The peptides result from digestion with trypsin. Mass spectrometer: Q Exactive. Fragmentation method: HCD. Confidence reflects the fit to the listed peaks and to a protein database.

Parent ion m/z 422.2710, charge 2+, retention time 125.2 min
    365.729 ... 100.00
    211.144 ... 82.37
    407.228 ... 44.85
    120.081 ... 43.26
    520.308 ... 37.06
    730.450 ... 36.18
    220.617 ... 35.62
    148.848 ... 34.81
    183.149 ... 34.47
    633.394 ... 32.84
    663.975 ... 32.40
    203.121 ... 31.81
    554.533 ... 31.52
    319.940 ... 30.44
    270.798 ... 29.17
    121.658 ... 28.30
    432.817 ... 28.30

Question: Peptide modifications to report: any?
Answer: No, nothing to report.

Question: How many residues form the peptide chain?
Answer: 7 residues in total.

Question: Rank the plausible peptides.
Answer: IPLLPYK
Reliability: 99%

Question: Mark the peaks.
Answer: a2 at 183.149, b2 at 211.144, y6²⁺ at 365.729, y3 at 407.228, y4 at 520.308, y5 at 633.394, y6 at 730.450